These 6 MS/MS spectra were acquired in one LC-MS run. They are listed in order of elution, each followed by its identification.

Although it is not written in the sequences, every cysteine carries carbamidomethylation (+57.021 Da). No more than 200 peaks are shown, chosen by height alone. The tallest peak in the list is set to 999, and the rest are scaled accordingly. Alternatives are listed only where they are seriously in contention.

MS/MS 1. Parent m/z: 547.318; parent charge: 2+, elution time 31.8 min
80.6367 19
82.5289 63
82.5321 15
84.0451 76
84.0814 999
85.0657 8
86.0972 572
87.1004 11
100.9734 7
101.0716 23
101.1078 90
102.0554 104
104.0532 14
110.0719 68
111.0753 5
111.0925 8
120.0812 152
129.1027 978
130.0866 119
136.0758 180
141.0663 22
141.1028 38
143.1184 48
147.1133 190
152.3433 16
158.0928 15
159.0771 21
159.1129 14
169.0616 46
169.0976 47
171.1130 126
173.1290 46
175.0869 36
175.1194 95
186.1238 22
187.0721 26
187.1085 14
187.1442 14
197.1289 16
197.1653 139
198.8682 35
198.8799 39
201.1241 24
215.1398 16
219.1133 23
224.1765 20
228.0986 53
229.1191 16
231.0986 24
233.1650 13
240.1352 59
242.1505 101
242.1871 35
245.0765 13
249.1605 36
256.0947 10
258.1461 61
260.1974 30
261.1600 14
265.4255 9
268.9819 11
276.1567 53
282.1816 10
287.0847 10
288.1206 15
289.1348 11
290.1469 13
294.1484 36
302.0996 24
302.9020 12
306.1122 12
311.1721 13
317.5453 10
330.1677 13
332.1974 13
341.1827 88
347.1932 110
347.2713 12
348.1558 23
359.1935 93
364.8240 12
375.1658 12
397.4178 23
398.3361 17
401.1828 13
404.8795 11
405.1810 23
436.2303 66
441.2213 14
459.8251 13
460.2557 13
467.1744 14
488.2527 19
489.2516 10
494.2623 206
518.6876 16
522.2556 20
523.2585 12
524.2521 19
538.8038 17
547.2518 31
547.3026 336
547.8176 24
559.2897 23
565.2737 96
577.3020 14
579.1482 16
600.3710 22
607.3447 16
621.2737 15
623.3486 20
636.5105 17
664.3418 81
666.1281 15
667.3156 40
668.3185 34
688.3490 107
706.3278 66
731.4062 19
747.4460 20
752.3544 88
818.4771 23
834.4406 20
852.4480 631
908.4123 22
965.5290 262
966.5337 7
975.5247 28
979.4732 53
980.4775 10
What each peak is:
  84.0451 immonium E-H2O
  84.0814 immonium K-NH3
  86.0972 immonium L/I
  87.1004 immonium L/I 13C
  101.1078 a1
  102.0554 immonium E
  120.0812 immonium F
  129.1027 y1-H2O
  130.0866 y1-NH3
  147.1133 y1
  224.1765 b2-H2O
  242.1871 b2
  258.1461 y2-H2O
  276.1567 y2
  282.1816 b3-NH3
  330.1677 y3-NH3
  332.1974 IFA internal
  347.1932 y3
  348.1558 FAE internal
  359.1935 IGST internal
  494.2623 y4
  538.8038 precursor-NH3^2+
  600.3710 b6
  607.3447 y5
  747.4460 b7
  818.4771 b8
  834.4406 y8-H2O
  852.4480 y8
  965.5290 y9
  966.5337 y9 13C
Sequence: KIGSTIFAEK
Conf.: very high
Competing matches: none close
Explained intensity: 59%
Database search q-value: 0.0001
Protein: Uncharacterized protein (FUT82_10870, A0AAE6IUM6)

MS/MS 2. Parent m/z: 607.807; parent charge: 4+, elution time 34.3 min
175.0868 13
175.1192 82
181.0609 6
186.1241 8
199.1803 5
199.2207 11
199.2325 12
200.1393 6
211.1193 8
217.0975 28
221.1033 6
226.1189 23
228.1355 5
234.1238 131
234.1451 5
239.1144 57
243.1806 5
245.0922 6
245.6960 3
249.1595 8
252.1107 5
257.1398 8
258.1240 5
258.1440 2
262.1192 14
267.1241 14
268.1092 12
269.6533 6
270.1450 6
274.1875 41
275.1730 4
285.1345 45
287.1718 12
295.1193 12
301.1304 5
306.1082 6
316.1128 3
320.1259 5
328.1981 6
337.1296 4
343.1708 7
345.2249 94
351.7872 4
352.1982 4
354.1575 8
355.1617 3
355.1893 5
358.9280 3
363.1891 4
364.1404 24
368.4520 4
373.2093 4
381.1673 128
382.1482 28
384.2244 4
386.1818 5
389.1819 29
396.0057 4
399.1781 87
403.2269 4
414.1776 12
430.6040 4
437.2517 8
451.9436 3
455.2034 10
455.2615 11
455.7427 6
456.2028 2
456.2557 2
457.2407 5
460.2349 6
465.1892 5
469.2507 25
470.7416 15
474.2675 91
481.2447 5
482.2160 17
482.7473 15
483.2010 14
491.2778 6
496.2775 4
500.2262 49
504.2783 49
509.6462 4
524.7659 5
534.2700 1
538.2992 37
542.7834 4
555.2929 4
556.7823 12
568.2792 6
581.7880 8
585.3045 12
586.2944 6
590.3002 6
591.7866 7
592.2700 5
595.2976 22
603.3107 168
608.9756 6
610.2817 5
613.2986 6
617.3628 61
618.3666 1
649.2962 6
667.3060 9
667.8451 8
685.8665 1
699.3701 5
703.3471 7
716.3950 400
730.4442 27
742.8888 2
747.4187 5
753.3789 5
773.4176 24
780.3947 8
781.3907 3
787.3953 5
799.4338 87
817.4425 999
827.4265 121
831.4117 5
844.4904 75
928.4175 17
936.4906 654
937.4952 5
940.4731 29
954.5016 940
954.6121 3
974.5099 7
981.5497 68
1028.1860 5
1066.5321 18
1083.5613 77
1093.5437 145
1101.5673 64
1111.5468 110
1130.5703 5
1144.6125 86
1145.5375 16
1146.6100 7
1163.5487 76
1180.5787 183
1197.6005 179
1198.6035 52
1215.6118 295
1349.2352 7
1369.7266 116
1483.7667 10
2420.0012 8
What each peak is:
  175.1192 y1
  186.1241 b2
  228.1355 b5^2+
  269.6533 b6-H2O^2+
  270.1450 b3-NH3
  274.1875 y2
  287.1718 b3
  343.1708 b7-H2O^2+
  384.2244 b4
  403.2269 y3
  437.2517 b5-H2O
  455.2615 b5
  491.2778 y8^2+
  504.2783 y4
  538.2992 b6-H2O
  603.3107 precursor-H2O^4+
  617.3628 y5
  618.3666 y5 13C
  703.3471 b7
  730.4442 y6
  831.4117 b8
  844.4904 y7
  928.4175 b9-NH3
  981.5497 y8
  1144.6125 y9
  1369.7266 y11
  1483.7667 y12
Sequence: KGTPATM(ox)QNNPQYHNIITEVR
Conf.: high
Competing matches: none close
Explained intensity: 14%
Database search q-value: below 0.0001
Protein: dihydropteroate synthase (folP-B, A0A0B7GYE8)
Likely co-fragmented peptide: NFHTIEEGIR, 2+, precursor 608.31. Ions: b2 262.1192, y3 345.2249, b3 399.1781, y4 474.2675, b4 500.2262, y6 716.3950, y7 817.4425, y8 954.5016, y9 1101.5673

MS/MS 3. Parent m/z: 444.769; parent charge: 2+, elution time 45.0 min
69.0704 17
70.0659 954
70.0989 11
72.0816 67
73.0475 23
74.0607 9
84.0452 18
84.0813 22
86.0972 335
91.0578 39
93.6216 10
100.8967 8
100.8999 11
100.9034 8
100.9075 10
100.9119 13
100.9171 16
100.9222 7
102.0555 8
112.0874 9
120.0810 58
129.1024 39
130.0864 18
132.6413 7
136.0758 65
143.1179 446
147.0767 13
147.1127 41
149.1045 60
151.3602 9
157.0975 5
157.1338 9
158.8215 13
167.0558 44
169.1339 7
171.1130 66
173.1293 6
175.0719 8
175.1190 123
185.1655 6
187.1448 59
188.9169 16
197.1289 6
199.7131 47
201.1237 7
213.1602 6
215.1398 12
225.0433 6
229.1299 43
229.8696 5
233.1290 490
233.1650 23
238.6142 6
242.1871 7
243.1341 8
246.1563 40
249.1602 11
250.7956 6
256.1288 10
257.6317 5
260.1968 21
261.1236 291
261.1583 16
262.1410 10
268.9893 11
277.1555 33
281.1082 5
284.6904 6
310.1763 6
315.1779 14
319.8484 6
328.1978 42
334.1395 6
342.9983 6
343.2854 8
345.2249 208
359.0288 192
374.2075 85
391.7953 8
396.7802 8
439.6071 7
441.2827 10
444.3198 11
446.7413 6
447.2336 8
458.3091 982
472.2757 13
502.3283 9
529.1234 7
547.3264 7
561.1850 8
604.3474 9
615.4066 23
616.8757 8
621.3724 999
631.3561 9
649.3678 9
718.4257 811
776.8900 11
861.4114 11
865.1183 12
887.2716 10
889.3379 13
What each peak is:
  70.0659 immonium P
  72.0816 immonium V
  86.0972 immonium L/I
  112.0874 immonium R-NH3
  136.0758 immonium Y
  143.1179 a2
  171.1130 b2
  175.1190 y1
  185.1655 IV-CO internal
  213.1602 IV internal
  229.1299 y2-NH3
  233.1290 PY-CO internal
  246.1563 y2
  249.1602 YI-CO internal
  261.1236 PY internal
  277.1555 YI internal
  328.1978 y3-NH3
  345.2249 y3
  374.2075 IPY internal
  441.2827 y4-NH3
  458.3091 y4
  604.3474 y5-NH3
  621.3724 y5
  718.4257 y6
Sequence: GIPYIVAR
Conf.: very high
Competing matches: none close
Explained intensity: 83%
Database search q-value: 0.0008
Protein: TrkA N-terminal domain protein (FUT82_11410, A0A0B7GW98)

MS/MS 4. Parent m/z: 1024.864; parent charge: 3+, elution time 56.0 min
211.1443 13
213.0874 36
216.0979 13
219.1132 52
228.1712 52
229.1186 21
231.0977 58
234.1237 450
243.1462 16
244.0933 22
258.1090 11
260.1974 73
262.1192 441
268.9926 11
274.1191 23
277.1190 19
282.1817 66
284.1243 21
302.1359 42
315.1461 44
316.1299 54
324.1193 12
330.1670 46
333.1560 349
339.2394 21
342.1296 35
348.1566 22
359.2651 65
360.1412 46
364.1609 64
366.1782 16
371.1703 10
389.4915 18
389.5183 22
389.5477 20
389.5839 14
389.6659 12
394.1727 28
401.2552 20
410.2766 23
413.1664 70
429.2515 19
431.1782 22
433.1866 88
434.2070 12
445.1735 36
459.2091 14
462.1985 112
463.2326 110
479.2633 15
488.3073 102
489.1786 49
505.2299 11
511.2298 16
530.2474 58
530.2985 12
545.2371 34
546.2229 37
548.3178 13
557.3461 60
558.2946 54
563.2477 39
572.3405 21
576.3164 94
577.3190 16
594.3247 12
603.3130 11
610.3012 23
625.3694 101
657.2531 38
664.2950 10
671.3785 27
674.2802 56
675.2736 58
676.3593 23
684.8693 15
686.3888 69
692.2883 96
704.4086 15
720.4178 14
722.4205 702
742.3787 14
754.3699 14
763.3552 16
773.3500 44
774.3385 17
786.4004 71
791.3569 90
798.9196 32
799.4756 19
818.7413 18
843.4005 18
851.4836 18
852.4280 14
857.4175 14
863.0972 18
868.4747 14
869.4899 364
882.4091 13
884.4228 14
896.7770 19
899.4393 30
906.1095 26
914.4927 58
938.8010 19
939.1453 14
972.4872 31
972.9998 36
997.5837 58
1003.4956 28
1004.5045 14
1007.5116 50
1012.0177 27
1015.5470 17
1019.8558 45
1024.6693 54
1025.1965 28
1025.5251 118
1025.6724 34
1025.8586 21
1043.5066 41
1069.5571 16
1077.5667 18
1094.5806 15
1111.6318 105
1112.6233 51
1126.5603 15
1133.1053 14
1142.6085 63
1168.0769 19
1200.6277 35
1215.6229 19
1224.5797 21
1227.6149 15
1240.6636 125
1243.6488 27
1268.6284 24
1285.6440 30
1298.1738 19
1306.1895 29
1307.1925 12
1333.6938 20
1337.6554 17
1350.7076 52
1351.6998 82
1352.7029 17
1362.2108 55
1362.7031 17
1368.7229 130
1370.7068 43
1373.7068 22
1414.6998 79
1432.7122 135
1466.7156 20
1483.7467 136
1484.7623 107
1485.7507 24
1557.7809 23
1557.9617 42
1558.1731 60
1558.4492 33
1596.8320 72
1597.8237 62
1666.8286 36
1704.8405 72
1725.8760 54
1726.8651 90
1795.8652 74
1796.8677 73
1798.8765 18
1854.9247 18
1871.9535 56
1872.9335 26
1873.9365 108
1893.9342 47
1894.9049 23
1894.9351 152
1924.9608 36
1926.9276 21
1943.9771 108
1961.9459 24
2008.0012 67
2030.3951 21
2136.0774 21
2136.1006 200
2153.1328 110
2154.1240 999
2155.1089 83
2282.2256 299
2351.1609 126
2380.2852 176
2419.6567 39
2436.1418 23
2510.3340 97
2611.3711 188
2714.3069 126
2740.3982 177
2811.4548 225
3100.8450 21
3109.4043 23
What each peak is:
  211.1443 PI internal
  213.0874 ET-H2O internal
  216.0979 DQ-CO internal
  219.1132 FA internal
  228.1712 VK internal
  229.1186 EV internal
  231.0977 ET internal
  234.1237 a2
  243.1462 NK internal
  244.0933 DQ internal
  258.1090 QE internal
  260.1974 y2
  262.1192 b2
  277.1190 FE internal
  282.1817 PIA internal
  284.1243 AET-H2O internal
  302.1359 AET internal
  315.1461 b3-H2O
  316.1299 b3-NH3
  330.1670 TEV internal
  333.1560 b3
  339.2394 KPI internal
  342.1296 ETE-H2O internal
  348.1566 FAE internal
  359.2651 y3
  360.1412 ETE internal
  364.1609 PHE internal
  366.1782 HEV internal
  410.2766 KPIA internal
  429.2515 PIAF internal
  431.1782 AETE internal
  445.1735 b4-NH3
  459.2091 ETEV internal
  462.1985 b4
  463.2326 PHEV internal
  479.2633 HEVI internal
  488.3073 y4
  505.2299 FELD internal
  511.2298 FPHE internal
  545.2371 b5-H2O
  546.2229 b5-NH3
  558.2946 PIAFE internal
  563.2477 b5
  576.3164 PHEVI internal
  577.3190 PHEVI internal 13C
  625.3694 y5
  664.2950 a6
  671.3785 PIAFEL internal
  674.2802 b6-H2O
  676.3593 y11-NH3^2+
  684.8693 y11^2+
  692.2883 b6
  704.4086 y6-H2O
  722.4205 y6
  742.3787 y12^2+
  773.3500 b7-H2O
  774.3385 b7-NH3
  786.4004 b14-H2O^2+
  791.3569 b7
  798.9196 y13^2+
  851.4836 y7-H2O
  869.4899 y7
  972.4872 y16^2+
  997.5837 y8
  1077.5667 y18^2+
  1111.6318 y9
  1133.1053 y19-NH3^2+
  1200.6277 b11
  1240.6636 y10
  1306.1895 y22^2+
  1350.7076 y11-H2O
  1351.6998 y11-NH3
  1352.7029 y11-NH3 13C
  1362.2108 y23-NH3^2+
  1362.7031 y23-NH3^2+ 13C
  1368.7229 y11
  1370.7068 y23^2+
  1466.7156 y12-NH3
  1483.7467 y12
  1484.7623 y12 13C
  1596.8320 y13
  1597.8237 y13 13C
  1704.8405 b15
  1725.8760 y14
  1726.8651 y14 13C
  1854.9247 y15-H2O
  1872.9335 y15
  1943.9771 y16
  1961.9459 b17
  2136.1006 y18-H2O
  2154.1240 y18
  2282.2256 y19
  2351.1609 b20
  2510.3340 y21
  2611.3711 y22
  2714.3069 b23
  2740.3982 y23
  2811.4548 y24
Sequence: NFAETEVKPIAFELDQENKFPHEVIK
Conf.: very high
Competing matches: none close
Explained intensity: 70%
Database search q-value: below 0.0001
Protein: Cyclohex-1-ene-1-carbonyl-CoA dehydrogenase (FUT82_13575, A0A0B7GZ80)

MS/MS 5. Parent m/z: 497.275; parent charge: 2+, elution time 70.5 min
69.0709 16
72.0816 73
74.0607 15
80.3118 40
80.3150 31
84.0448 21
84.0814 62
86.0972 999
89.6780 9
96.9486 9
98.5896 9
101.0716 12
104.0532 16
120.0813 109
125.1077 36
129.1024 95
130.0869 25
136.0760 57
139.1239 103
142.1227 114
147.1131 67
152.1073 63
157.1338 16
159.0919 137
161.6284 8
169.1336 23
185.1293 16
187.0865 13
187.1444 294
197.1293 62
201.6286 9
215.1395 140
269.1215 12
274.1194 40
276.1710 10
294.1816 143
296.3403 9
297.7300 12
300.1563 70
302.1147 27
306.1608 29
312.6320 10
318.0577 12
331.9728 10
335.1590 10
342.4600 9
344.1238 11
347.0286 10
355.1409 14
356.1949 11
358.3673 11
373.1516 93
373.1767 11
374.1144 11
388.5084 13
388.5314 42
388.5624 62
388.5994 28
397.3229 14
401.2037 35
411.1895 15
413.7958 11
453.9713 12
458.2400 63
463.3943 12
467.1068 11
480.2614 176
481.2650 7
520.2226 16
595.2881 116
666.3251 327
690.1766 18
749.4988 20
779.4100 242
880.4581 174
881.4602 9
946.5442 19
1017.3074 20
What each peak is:
  74.0607 immonium T
  84.0814 immonium K-NH3
  86.0972 immonium L/I
  120.0813 immonium F
  129.1024 y1-H2O
  130.0869 y1-NH3
  147.1131 y1
  157.1338 IA-CO internal
  159.0919 immonium W
  185.1293 IA internal
  187.1444 a2
  197.1293 b2-H2O
  215.1395 b2
  274.1194 DW-CO internal
  276.1710 y2-H2O
  294.1816 y2
  300.1563 IAD internal
  302.1147 DW internal
  373.1516 ADW internal
  401.2037 TIAD internal
  480.2614 y3
  481.2650 y3 13C
  520.2226 ADWF internal
  595.2881 y4
  666.3251 y5
  779.4100 y6
  880.4581 y7
  881.4602 y7 13C
Sequence: LTIADWFK
Conf.: very high
Competing matches: none close
Explained intensity: 74%
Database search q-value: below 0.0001
Protein: Carbon starvation protein A (FUT82_15170, A0A0B7H067)

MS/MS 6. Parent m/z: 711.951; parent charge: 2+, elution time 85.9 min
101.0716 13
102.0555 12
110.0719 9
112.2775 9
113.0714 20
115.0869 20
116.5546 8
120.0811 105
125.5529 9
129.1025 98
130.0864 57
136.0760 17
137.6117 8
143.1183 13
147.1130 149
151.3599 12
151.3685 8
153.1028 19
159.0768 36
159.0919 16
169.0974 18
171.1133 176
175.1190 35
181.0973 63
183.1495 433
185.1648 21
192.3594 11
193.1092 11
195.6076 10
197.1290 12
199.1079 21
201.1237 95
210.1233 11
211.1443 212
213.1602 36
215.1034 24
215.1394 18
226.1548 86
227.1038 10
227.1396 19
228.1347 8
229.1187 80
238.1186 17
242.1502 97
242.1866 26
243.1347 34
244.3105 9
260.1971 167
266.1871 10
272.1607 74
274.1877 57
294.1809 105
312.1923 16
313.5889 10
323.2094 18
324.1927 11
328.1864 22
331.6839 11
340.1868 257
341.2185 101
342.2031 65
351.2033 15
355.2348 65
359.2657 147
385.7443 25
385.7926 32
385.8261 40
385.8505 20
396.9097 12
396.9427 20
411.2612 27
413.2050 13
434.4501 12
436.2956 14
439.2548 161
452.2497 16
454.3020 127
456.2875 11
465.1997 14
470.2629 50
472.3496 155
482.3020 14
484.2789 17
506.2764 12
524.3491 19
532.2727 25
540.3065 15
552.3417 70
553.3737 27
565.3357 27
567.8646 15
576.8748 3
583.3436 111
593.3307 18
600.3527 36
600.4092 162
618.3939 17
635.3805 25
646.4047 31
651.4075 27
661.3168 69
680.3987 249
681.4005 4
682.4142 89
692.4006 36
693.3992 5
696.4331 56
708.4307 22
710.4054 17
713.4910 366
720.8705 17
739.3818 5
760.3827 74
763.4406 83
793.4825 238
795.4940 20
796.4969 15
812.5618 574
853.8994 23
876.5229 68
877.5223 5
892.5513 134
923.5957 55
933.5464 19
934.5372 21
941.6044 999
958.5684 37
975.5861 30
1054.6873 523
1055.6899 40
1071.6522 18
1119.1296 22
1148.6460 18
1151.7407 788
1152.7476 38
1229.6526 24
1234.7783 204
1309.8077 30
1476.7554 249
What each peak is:
  101.0716 immonium Q
  102.0555 immonium E
  129.1025 y1-H2O
  130.0864 y1-NH3
  143.1183 a2
  147.1130 y1
  153.1028 b2-H2O
  159.0768 GT internal
  171.1133 b2
  181.0973 TP-H2O internal
  183.1495 PL-CO internal
  185.1648 VL-CO internal
  199.1079 TP internal
  201.1237 EV-CO internal
  211.1443 PL internal
  213.1602 VL internal
  215.1394 LE-CO internal
  229.1187 EV internal
  242.1502 LQ internal
  242.1866 y2-H2O
  243.1347 LE internal
  260.1971 y2
  272.1607 b3
  294.1809 TPL-H2O internal
  312.1923 TPL internal
  324.1927 LEV-H2O internal
  340.1868 PLE internal
  341.2185 VLQ internal
  342.2031 LEV internal
  351.2033 b4-H2O
  355.2348 LQI internal
  359.2657 y3
  439.2548 PLEV internal
  454.3020 a5
  470.2629 EVLQ internal
  472.3496 y4
  482.3020 b5
  552.3417 PLEVL internal
  567.8646 y10-NH3^2+
  593.3307 b6-H2O
  600.4092 y5
  646.4047 y12-H2O^2+
  680.3987 PLEVLQ internal
  681.4005 PLEVLQ internal 13C
  692.4006 b7-H2O
  693.3992 b7-H2O 13C
  812.5618 y7
  923.5957 y8-H2O
  933.5464 b9-H2O
  941.6044 y8
  1054.6873 y9
  1055.6899 y9 13C
  1151.7407 y10
  1152.7476 y10 13C
  1234.7783 y11-H2O
  1309.8077 y12
Sequence: LGTPLEVLQIVLK
Conf.: very high
Competing matches: none close
Explained intensity: 70%
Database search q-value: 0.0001
Protein: Ferritin (ftnA, A0A0B7GY71)

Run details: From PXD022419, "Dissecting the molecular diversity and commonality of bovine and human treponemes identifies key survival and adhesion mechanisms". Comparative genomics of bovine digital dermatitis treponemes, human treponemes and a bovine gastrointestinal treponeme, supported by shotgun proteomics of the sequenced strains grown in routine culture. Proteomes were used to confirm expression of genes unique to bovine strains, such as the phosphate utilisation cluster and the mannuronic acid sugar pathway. Protease: trypsin. Analysis was carried out on Q Exactive.